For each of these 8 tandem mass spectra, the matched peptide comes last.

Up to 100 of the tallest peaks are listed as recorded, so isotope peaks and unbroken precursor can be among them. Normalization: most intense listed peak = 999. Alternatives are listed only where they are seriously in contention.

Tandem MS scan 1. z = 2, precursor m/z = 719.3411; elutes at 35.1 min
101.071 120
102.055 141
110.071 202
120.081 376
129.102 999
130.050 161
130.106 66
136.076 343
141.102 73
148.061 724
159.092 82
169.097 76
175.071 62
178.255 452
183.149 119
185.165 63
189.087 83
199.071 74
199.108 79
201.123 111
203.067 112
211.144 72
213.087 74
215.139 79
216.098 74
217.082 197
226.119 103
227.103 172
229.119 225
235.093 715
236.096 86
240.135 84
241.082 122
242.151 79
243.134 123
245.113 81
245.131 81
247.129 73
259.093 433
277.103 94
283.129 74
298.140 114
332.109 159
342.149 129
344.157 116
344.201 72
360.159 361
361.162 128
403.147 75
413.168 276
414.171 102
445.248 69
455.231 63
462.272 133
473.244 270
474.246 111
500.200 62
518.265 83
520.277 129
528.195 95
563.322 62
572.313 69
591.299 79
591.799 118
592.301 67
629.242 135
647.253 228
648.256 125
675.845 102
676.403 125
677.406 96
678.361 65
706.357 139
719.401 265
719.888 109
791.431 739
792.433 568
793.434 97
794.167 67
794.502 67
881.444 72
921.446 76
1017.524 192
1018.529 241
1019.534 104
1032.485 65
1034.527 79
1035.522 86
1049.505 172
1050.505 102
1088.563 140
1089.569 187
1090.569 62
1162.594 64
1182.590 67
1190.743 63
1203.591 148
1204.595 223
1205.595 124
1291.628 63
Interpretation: KYGLTLDPEADSE
Probability: 0.99
Close rivals: none close
Mods: none; Chemical formula: C62H96N14O25; Measured neutral mass: 1436.668 Da
Ions assigned: 148.061 [y1], 235.093 [y2], 647.253 [y6], 462.272 [b4], 563.322 [b5], 676.403 [b6], 791.431 [b7], 1017.524 [b9], 1088.563 [b10], 1203.591 [b11], 130.050 [y1-H2O], 217.082 [y2-H2O], 332.109 [y3-H2O], 403.147 [y4-H2O], 629.242 [y6-H2O], 445.248 [b4-NH3], 298.140 [int. PEA], 413.168 [int. DPEA], 500.200 [int. PEADS], 102.055 [immonium E], 136.076 [immonium Y], 236.096 [y2 M+1], 414.171 [int. DPEA M+1], 648.256 [y6 M+1], 677.406 [b6 M+1], 792.433 [b7 M+1], 793.434 [b7 M+2], 1018.529 [b9 M+1], 1019.534 [b9 M+2], 1089.569 [b10 M+1], 1090.569 [b10 M+2]

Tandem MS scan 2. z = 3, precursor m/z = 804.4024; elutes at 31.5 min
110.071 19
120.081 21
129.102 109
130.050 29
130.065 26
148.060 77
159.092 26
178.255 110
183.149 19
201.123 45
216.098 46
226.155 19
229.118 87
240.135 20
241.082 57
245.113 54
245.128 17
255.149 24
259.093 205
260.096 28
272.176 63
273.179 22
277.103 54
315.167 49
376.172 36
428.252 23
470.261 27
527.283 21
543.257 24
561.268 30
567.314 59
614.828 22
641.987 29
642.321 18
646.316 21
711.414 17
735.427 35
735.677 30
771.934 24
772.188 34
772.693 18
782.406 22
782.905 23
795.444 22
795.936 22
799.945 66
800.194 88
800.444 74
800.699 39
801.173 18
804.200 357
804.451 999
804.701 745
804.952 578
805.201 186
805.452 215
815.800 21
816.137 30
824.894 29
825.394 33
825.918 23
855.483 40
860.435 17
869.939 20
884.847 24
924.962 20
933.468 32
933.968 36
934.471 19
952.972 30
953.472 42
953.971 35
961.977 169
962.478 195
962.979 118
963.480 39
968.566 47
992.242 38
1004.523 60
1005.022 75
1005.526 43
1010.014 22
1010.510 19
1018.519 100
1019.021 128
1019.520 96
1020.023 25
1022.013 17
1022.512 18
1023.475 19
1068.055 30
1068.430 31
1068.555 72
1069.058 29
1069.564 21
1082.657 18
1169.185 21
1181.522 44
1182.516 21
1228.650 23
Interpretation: KLLLEEEPTTSHGQSSQGIVEE
Probability: 0.90
Close rivals: none close
Mods: none; Chemical formula: C102H167N27O40; Measured neutral mass: 2410.185 Da
Ions assigned: 148.060 [y1], 277.103 [y2], 376.172 [y3], 855.483 [b7], 782.406 [b14 2+], 825.918 [b15 2+], 933.468 [b17 2+], 961.977 [b18 2+], 1018.519 [b19 2+], 1068.055 [b20 2+], 130.050 [y1-H2O], 259.093 [y2-H2O], 860.435 [b16-H2O 2+], 924.962 [b17-NH3 2+], 952.972 [b18-H2O 2+], 953.472 [b18-NH3 2+], 1010.014 [b19-NH3 2+], 110.071 [immonium H], 260.096 [y2-H2O M+1], 782.905 [b14 2+ M+1], 933.968 [b17 2+ M+1], 934.471 [b17 2+ M+2], 953.971 [b18-NH3 2+ M+1], 962.478 [b18 2+ M+1], 962.979 [b18 2+ M+2], 963.480 [b18 2+ M+3], 1010.510 [b19-NH3 2+ M+1], 1019.021 [b19 2+ M+1], 1019.520 [b19 2+ M+2], 1020.023 [b19 2+ M+3], 1068.555 [b20 2+ M+1], 1069.058 [b20 2+ M+2], 1069.564 [b20 2+ M+3]

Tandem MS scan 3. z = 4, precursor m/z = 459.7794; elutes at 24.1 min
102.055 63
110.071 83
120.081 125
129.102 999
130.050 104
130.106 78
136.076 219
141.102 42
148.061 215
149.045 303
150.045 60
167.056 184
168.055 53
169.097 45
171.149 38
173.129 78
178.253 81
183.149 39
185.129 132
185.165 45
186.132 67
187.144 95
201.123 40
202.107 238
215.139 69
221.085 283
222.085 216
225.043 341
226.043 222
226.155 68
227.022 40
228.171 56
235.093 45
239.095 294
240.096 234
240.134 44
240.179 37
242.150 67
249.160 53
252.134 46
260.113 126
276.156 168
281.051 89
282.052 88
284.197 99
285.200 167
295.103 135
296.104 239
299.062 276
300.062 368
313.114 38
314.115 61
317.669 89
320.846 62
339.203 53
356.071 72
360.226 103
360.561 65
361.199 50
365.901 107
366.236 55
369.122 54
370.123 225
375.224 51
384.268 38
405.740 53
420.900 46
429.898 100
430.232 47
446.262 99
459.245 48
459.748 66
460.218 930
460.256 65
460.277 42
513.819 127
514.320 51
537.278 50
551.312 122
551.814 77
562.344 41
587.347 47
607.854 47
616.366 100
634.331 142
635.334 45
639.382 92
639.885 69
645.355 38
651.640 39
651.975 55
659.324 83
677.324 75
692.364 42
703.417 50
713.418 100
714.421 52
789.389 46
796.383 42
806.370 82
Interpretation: KAEKLKQSLPPGLAVKE
Probability: 0.90
Close rivals: none close
Mods: none; Chemical formula: C83H146N22O24; Measured neutral mass: 1835.088 Da
Ions assigned: 148.061 [y1], 276.156 [y2], 375.224 [y3], 446.262 [y4], 616.366 [y6], 713.418 [y7], 405.740 [y8 2+], 513.819 [b9 2+], 562.344 [b10 2+], 639.382 [b12 2+], 130.050 [y1-H2O], 102.055 [immonium E], 514.320 [b9 2+ M+1], 639.885 [b12 2+ M+1], 714.421 [y7 M+1]

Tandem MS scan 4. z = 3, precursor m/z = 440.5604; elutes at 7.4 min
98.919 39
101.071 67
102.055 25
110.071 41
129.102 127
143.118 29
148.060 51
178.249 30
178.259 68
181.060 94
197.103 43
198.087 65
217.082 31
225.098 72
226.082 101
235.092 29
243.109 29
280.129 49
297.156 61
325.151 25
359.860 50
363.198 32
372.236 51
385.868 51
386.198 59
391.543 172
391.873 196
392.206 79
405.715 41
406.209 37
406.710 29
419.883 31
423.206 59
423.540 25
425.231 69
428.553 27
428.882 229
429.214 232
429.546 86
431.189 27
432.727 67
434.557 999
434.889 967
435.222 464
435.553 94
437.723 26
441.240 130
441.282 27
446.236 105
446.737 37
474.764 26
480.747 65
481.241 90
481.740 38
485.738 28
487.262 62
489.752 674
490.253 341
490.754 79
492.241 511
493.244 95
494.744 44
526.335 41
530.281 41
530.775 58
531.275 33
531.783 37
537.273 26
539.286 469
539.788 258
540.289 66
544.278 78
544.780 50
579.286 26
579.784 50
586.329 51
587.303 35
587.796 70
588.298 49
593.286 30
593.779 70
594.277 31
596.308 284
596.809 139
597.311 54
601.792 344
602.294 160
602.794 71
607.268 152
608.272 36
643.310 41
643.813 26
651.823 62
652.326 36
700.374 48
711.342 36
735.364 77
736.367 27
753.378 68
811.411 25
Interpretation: QNVSRKDTRSE
Probability: 0.99
Close rivals: none close
Mods: none; Chemical formula: C51H90N20O21; Measured neutral mass: 1318.659 Da
Ions assigned: 148.060 [y1], 235.092 [y2], 492.241 [y4], 607.268 [y5], 735.364 [y6], 446.236 [y7 2+], 489.752 [y8 2+], 539.286 [y9 2+], 359.860 [y9 3+], 596.308 [y10 2+], 243.109 [b2], 429.214 [b4], 217.082 [y2-H2O], 437.723 [y7-NH3 2+], 480.747 [y8-H2O 2+], 481.241 [y8-NH3 2+], 530.281 [y9-H2O 2+], 530.775 [y9-NH3 2+], 587.303 [y10-H2O 2+], 587.796 [y10-NH3 2+], 225.098 [b2-H2O], 226.082 [b2-NH3], 325.151 [b3-NH3], 811.411 [b7-NH3], 405.715 [b7-H2O 2+], 406.209 [b7-NH3 2+], 101.071 [a1], 434.557 [precursor-H2O 3+], 372.236 [int. SRK], 487.262 [int. SRKD], 102.055 [immonium E], 406.710 [b7-NH3 2+ M+1], 434.889 [precursor-H2O 3+ M+1], 435.222 [precursor-H2O 3+ M+2], 435.553 [precursor-H2O 3+ M+3], 446.737 [y7 2+ M+1], 481.740 [y8-NH3 2+ M+1], 490.253 [y8 2+ M+1], 490.754 [y8 2+ M+2], 493.244 [y4 M+1], 531.275 [y9-NH3 2+ M+1], 539.788 [y9 2+ M+1], 540.289 [y9 2+ M+2], 588.298 [y10-NH3 2+ M+1], 596.809 [y10 2+ M+1], 597.311 [y10 2+ M+2], 608.272 [y5 M+1], 736.367 [y6 M+1]

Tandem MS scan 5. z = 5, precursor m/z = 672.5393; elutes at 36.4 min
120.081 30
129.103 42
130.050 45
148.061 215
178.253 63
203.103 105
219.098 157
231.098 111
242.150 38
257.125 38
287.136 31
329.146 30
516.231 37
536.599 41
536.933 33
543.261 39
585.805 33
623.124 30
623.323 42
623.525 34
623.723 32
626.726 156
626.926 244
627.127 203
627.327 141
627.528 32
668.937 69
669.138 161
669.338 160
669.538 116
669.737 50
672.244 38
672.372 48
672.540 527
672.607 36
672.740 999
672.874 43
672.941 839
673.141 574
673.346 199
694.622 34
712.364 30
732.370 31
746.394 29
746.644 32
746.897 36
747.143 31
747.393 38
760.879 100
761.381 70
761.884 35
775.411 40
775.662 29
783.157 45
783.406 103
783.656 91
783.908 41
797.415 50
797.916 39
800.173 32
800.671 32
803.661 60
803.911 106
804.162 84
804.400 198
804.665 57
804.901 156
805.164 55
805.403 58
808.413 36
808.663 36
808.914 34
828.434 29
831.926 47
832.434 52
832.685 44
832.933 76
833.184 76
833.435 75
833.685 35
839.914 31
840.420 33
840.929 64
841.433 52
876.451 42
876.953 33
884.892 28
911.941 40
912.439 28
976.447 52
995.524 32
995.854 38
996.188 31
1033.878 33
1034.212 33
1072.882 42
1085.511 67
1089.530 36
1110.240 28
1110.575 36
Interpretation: GGDPEEKGVDRLLGLGSASGSVGRVAMSREDKE
Probability: 0.90
Close rivals: none close
Mods: none; Chemical formula: C137H232N44O52S; Measured neutral mass: 3357.660 Da
Ions assigned: 148.061 [y1], 732.370 [y13 2+], 760.879 [y14 2+], 804.400 [y15 2+], 536.599 [y15 3+], 839.914 [y16 2+], 911.941 [y18 2+], 626.726 [y30 5+], 712.364 [b14 2+], 797.415 [b16 2+], 840.929 [b17 2+], 876.451 [b18 2+], 130.050 [y1-H2O], 831.926 [b17-H2O 2+], 668.937 [precursor-H2O 5+], 669.138 [precursor-NH3 5+], 672.540 [precursor 5+], 840.420 [precursor 4+], 536.933 [y15 3+ M+1], 626.926 [y30 5+ M+1], 627.127 [y30 5+ M+2], 627.327 [y30 5+ M+3], 669.338 [precursor-NH3 5+ M+1], 669.538 [precursor-NH3 5+ M+2], 669.737 [precursor-NH3 5+ M+3], 672.740 [precursor 5+ M+1], 672.941 [precursor 5+ M+2], 673.141 [precursor 5+ M+3], 761.381 [y14 2+ M+1], 761.884 [y14 2+ M+2], 797.916 [b16 2+ M+1], 804.901 [y15 2+ M+1], 805.403 [y15 2+ M+2], 832.434 [b17-H2O 2+ M+1], 832.933 [b17-H2O 2+ M+2], 833.435 [b17-H2O 2+ M+3], 841.433 [b17 2+ M+1], 876.953 [b18 2+ M+1], 912.439 [y18 2+ M+1]

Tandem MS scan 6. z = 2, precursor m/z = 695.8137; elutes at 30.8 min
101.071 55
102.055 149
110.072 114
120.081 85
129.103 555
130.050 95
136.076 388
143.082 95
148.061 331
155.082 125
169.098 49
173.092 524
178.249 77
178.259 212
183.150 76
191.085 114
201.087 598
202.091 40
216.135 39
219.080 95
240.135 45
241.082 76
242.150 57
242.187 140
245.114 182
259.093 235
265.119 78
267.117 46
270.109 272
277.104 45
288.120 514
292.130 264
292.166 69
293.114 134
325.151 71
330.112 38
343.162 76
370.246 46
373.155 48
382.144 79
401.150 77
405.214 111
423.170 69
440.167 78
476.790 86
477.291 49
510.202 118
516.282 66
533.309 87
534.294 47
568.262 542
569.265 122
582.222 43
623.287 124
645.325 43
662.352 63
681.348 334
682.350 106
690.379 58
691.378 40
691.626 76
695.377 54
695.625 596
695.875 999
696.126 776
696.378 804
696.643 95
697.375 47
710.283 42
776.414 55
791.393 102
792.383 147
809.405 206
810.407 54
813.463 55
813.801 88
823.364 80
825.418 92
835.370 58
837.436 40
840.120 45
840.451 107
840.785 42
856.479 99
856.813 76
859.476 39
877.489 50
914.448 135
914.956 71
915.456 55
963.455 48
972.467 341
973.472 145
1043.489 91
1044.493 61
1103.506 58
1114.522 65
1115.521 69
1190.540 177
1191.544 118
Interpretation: AESMYQIKYEE
Probability: 0.99
Close rivals: none close
Mods: none; Chemical formula: C61H91N13O22S; Measured neutral mass: 1389.613 Da
Ions assigned: 148.061 [y1], 277.104 [y2], 440.167 [y3], 568.262 [y4], 681.348 [y5], 809.405 [y6], 972.467 [y7], 1103.506 [y8], 1190.540 [y9], 201.087 [b2], 288.120 [b3], 582.222 [b5], 710.283 [b6], 823.364 [b7], 1114.522 [b9], 130.050 [y1-H2O], 259.093 [y2-H2O], 791.393 [y6-H2O], 792.383 [y6-NH3], 270.109 [b3-H2O], 401.150 [b4-H2O], 173.092 [a2], 191.085 [int. SM-CO], 219.080 [int. SM], 242.150 [int. QI], 242.187 [int. IK], 265.119 [int. YE-CO], 292.130 [int. YQ], 292.166 [int. KY], 293.114 [int. YE], 370.246 [int. QIK], 382.144 [int. SMY], 405.214 [int. YQI], 423.170 [int. MYQ], 510.202 [int. SMYQ], 533.309 [int. YQIK], 534.294 [int. IKYE], 101.071 [immonium Q], 102.055 [immonium E], 136.076 [immonium Y], 202.091 [b2 M+1], 569.265 [y4 M+1], 682.350 [y5 M+1], 810.407 [y6 M+1], 973.472 [y7 M+1], 1115.521 [b9 M+1], 1191.544 [y9 M+1]

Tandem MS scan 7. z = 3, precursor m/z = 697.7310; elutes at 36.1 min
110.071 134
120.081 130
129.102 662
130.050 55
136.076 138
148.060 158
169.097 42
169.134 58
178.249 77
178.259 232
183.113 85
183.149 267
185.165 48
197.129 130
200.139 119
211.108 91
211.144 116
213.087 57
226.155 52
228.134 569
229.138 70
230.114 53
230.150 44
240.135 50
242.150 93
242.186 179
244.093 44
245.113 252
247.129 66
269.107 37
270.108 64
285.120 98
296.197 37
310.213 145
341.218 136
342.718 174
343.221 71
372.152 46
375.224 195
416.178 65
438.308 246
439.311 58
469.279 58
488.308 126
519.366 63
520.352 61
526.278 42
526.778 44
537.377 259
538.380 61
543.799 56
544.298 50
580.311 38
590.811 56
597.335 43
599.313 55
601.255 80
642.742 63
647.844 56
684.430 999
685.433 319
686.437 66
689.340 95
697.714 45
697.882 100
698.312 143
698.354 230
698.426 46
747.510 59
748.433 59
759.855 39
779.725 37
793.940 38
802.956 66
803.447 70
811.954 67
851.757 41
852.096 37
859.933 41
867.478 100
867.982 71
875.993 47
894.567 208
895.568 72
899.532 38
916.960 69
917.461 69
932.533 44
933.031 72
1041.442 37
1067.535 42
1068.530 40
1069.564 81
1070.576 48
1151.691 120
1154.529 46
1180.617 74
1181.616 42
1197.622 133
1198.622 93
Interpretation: LNLQQDQKTQPIPVLKVE
Probability: 0.99
Close rivals: none close
Mods: none; Chemical formula: C93H159N25O29; Measured neutral mass: 2090.171 Da
Ions assigned: 148.060 [y1], 247.129 [y2], 375.224 [y3], 488.308 [y4], 684.430 [y6], 342.718 [y6 2+], 894.567 [y8], 811.954 [y14 2+], 875.993 [y15 2+], 932.533 [y16 2+], 228.134 [b2], 341.218 [b3], 469.279 [b4], 597.335 [b5], 1069.564 [b9], 1197.622 [b10], 599.313 [b10 2+], 647.844 [b11 2+], 130.050 [y1-H2O], 802.956 [y14-H2O 2+], 803.447 [y14-NH3 2+], 867.478 [y15-NH3 2+], 211.108 [b2-NH3], 580.311 [b5-NH3], 526.278 [b9-H2O 2+], 526.778 [b9-NH3 2+], 200.139 [a2], 169.134 [int. PV-CO], 183.149 [int. PI-CO], 197.129 [int. PV], 211.144 [int. PI], 230.114 [int. TQ], 230.150 [int. KT], 242.150 [int. LQ], 242.186 [int. LK], 244.093 [int. QD], 310.213 [int. IPV], 372.152 [int. QQD], 438.308 [int. PVLK], 520.352 [int. PIPVL], 537.377 [int. PVLKV], 229.138 [b2 M+1], 343.221 [y6 2+ M+1], 439.311 [int. PVLK M+1], 538.380 [int. PVLKV M+1], 685.433 [y6 M+1], 686.437 [y6 M+2], 867.982 [y15-NH3 2+ M+1], 895.568 [y8 M+1], 933.031 [y16 2+ M+1], 1070.576 [b9 M+1], 1198.622 [b10 M+1]

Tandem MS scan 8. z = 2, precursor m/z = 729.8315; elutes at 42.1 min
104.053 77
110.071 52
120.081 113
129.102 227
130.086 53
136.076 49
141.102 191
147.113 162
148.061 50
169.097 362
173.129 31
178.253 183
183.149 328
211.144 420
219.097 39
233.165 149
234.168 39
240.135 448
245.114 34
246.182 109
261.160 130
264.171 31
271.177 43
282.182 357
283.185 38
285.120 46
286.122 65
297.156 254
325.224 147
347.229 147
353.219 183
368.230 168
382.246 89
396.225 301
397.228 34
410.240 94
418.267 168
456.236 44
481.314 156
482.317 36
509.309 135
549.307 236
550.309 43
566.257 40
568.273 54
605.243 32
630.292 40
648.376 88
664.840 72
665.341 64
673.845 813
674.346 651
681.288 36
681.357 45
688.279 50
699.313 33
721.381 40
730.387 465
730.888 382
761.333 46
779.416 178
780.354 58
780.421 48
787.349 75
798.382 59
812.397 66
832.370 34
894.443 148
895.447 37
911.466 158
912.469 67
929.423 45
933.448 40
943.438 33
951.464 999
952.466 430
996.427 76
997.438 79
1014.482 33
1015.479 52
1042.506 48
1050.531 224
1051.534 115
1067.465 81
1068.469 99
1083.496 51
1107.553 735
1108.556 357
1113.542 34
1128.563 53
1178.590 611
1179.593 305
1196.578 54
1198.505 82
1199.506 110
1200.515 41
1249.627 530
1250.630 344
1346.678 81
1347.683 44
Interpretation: FLMATDVDDRFE
Probability: 0.90
Close rivals: none close
Mods: none; Chemical formula: C64H95N15O22S; Measured neutral mass: 1457.648 Da
Ions assigned: 148.061 [y1], 566.257 [y4], 681.288 [y5], 780.354 [y6], 996.427 [y8], 1067.465 [y9], 1198.505 [y10], 261.160 [b2], 233.165 [a2], 104.053 [immonium M], 120.081 [immonium F], 234.168 [a2 M+1], 997.438 [y8 M+1], 1068.469 [y9 M+1], 1199.506 [y10 M+1], 1200.515 [y10 M+2]

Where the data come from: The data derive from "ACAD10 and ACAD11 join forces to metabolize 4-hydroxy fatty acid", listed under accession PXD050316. The sample derives from Homo sapiens. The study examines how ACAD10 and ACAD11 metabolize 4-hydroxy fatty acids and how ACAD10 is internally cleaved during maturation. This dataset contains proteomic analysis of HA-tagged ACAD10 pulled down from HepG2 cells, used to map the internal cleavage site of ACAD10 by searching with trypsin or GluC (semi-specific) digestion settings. The sample: material: cell lysate affinity pull-down; extract: anti-HA pull-down. The enzyme used for digestion was Glu-C. Mass spectrometer: Orbitrap Fusion Lumos. Fragmentation method: HCD.